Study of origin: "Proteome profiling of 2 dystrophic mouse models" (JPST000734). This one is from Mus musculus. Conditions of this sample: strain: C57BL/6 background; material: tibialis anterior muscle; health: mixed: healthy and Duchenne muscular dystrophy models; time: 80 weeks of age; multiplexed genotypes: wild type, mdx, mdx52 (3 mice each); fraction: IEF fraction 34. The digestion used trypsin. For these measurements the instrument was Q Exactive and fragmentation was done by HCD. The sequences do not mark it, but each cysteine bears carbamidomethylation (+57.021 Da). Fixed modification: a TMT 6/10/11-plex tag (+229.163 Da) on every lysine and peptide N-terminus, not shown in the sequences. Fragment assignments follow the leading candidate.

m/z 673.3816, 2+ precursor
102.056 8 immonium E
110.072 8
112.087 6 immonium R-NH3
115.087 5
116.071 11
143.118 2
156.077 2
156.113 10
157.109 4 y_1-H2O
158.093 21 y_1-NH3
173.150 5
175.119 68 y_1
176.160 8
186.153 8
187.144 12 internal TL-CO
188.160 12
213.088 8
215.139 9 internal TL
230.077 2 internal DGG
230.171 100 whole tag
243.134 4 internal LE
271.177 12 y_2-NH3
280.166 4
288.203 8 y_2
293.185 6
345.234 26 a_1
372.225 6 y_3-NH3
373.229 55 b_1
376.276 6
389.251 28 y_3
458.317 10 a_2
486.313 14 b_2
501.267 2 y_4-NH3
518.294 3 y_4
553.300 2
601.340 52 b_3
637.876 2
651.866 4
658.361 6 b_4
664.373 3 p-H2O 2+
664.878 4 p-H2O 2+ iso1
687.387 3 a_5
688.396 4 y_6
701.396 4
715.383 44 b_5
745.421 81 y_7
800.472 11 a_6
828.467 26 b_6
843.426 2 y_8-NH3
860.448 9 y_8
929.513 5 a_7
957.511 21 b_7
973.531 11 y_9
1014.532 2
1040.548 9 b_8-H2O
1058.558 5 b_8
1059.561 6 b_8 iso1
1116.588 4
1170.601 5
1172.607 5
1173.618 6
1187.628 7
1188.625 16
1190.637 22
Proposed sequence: E[+14.0157]IDGGLETLR (confidence 90%)
Chemical formula: C55[13C]4H101N14[15N]O20 | Matched intensity: 80% | Bond coverage: 9 of 9 | Observed mass: 1344.749 Da